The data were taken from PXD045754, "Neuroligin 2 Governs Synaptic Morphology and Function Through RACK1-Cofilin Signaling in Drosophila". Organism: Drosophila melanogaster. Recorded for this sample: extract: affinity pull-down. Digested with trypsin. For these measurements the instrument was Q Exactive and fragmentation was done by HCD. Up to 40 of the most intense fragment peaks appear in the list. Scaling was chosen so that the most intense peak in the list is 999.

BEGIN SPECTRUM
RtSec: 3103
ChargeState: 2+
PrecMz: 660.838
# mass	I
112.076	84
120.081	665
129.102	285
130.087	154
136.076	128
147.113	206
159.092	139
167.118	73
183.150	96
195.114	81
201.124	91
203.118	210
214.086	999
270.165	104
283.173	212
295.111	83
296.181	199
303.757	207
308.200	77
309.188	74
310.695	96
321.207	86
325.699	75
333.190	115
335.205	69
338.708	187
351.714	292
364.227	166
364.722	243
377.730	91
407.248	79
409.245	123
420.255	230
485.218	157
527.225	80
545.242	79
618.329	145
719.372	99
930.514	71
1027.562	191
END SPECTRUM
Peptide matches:
1) FM[Oxidation]PPITPSTWK	0.99
Mods: oxidation on M2
Explained intensity: 31%
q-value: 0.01
From protein: Neuroligin (Nlg2, Q6NR70)
Taxon: Drosophila melanogaster
Neutral mass: 1319.661 Da
Residues the ladder does not order: F1-M2, P3-I5, P7-T9
Fragment ions:
* 120.081 = F immonium
* 129.102 = y1-H2O+
* 147.113 = y1+
* 130.087 = y1-NH3+
* 618.329 = y5+
* 159.092 = W immonium
* 409.245 = int PPIT
* 333.190 = y2+
* 719.372 = y6+
* 295.111 = b2+
* 308.200 = int PPI